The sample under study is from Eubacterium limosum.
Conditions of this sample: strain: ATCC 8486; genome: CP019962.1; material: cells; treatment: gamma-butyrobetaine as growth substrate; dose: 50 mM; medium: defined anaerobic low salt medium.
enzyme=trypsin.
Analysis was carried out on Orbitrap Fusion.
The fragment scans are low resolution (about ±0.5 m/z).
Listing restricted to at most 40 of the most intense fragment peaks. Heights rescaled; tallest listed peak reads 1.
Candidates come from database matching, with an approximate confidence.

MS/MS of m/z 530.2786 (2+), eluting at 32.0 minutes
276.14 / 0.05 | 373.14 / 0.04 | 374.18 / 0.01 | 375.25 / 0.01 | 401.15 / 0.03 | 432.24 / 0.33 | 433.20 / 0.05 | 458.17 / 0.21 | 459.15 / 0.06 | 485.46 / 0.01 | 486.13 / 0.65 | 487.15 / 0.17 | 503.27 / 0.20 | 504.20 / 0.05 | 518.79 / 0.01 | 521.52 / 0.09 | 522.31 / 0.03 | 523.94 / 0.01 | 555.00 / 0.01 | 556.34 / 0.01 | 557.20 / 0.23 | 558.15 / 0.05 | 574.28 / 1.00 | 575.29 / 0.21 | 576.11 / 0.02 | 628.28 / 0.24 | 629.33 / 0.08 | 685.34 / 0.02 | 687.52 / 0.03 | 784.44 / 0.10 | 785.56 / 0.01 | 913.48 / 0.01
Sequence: [Gln->pyro-Glu]-QFNIAAGVEK, 99%
PTMs: cyclisation to pyroglutamate on the N-terminus
Calculated monoisotopic mass: 1058.5397 Da
Share of listed intensity explained: 95%
Backbone bonds with an ion: 8 of 9
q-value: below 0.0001
Residues the ladder does not order: Q1-F2
Ions assigned:
y2	276.14
b3	373.14
b3 isotope	374.18
y8++	401.15
y4	432.24
y4 isotope	433.20
a4	458.17
b4	486.13
b4 isotope	487.15
y5	503.27
y5 isotope	504.20
p-H2O++	521.52
y6-H2O	556.34
b5	557.20
b5 isotope	558.15
y6	574.28
y6 isotope	575.29
b6	628.28
b6 isotope	629.33
b7	685.34
y7	687.52
b8 or y8-NH3	784.44
b9	913.48